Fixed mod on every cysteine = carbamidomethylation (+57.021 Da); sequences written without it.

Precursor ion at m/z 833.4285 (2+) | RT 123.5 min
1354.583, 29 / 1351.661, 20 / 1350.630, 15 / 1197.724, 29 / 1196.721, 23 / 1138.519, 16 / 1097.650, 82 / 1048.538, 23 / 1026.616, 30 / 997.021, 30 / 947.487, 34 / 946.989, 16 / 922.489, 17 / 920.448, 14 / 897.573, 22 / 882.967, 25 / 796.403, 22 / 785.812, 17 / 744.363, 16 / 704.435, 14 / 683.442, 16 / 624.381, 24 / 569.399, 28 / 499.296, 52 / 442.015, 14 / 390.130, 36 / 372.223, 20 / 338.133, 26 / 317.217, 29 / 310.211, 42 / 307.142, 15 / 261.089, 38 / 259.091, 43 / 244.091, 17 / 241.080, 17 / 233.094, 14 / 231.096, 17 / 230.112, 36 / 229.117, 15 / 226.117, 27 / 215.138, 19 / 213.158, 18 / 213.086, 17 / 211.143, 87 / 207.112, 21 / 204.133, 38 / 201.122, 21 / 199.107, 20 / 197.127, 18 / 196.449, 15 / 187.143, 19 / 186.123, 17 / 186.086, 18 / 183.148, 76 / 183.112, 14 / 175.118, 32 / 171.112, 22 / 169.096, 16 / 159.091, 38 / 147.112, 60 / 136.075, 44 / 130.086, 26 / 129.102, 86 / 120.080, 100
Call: KWDTNVIETFDIGK
Probability: 0.90
Modified residues: none
Formula: C76H116N18O24
Precursor mass error: +0.9 ppm
Share of listed intensity explained: 24%
Bond coverage: 5 of 13
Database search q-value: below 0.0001
Protein match: START domain-containing protein 10 (STARD10, A0A671VT45)
Location: 143-156
Organism: Sparus aurata
Neutral mass: 1664.842 Da
Order taken from the database: K1-W2, D3-V6, I7-D11
Annotated peaks: 120.080 is immonium F, 129.102 is y1-H2O+, 130.086 is y1-NH3+, 147.112 is y1+, 159.091 is immonium W, 186.123 is y2-H2O+, 204.133 is y2+, 317.217 is y3+, 744.363 is b6+, 922.489 is y8+, 1351.661 is y12+

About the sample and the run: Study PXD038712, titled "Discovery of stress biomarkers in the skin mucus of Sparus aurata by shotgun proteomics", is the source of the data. Sample organism: Sparus aurata. Sample details: material: skin mucus; treatment: hypoxia. Protease for the digest: trypsin. The instrument used was Q Exactive.